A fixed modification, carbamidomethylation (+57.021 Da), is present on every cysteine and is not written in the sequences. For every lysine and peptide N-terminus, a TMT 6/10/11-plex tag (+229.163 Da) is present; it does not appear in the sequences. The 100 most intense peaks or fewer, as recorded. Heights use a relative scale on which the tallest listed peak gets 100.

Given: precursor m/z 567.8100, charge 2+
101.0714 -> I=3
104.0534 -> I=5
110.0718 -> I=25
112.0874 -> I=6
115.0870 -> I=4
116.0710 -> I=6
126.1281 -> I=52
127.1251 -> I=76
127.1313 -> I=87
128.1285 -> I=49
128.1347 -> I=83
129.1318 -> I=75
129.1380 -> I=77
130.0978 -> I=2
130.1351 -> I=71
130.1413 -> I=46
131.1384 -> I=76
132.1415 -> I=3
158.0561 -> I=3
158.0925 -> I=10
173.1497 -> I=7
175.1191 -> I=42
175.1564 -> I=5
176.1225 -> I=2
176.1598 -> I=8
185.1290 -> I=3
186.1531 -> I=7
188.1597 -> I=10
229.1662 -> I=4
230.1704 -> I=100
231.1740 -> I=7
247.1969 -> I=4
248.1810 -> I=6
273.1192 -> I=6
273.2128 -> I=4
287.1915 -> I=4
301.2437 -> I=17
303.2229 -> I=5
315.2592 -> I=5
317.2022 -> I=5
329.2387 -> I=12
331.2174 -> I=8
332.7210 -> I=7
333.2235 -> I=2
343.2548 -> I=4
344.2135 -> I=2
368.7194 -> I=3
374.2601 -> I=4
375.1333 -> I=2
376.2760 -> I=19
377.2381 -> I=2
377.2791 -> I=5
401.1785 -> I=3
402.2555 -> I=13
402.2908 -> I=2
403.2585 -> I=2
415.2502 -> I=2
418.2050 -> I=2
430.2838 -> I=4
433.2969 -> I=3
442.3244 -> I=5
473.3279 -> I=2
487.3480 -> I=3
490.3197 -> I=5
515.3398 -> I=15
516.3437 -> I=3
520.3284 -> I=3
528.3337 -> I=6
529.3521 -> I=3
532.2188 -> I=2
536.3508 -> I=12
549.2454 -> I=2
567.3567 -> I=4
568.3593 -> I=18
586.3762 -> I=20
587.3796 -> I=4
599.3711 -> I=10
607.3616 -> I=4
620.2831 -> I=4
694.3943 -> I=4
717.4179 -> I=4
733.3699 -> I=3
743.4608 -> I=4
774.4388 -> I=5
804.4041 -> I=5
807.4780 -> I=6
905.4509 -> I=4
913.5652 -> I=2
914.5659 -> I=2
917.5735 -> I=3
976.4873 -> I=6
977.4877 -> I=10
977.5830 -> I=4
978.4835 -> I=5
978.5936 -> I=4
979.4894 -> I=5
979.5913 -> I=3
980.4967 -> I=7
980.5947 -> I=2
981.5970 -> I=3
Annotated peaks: y1 +R = 175.1191, y4 +GAD = 418.2050, y5 +M = 549.2454, y6 +A = 620.2831, y7 +L = 733.3699, y8 +A = 804.4041, b1 +T = 331.2174, b2 +A = 402.2555, b3 +L = 515.3398, b4 +A = 586.3762, b5 +M = 717.4179, b6 +G = 774.4388, y1-NH3 = 158.0925, y2-NH3 = 273.1192, y4-NH3 = 401.1785, y5-NH3 = 532.2188, a1 = 303.2229, a2 = 374.2601, a3 = 487.3480, int MGAD = 375.1333, Imm-M = 104.0534, Imm-R-NH3 = 112.0874, cleaved tag = 230.1704, reporter = 126.1281, reporter = 127.1251, reporter = 127.1313, reporter = 128.1285, reporter = 128.1347, reporter = 129.1318, reporter = 129.1380, reporter = 130.1351, reporter = 130.1413, reporter = 131.1384, reporter iso1 = 132.1415, y1 iso1 = 176.1225, cleaved tag iso1 = 231.1740, b2 iso1 = 403.2585, b3 iso1 = 516.3437, b4 iso1 = 587.3796
Sequences that fit: {"TALAMGADR": "secure"}
Precursor mass error: -1.0 ppm; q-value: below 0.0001; Neutral mass: 1133.605 Da; Order not fixed by the main ion series: A7-D8

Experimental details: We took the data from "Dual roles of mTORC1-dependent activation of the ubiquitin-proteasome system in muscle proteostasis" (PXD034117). The sample was taken from Mus musculus. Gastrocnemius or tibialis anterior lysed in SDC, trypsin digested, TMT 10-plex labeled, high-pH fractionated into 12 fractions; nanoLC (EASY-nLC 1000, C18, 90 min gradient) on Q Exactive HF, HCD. The sample: material: skeletal muscle. The protease used was trypsin. Acquisition instrument: Q Exactive HF.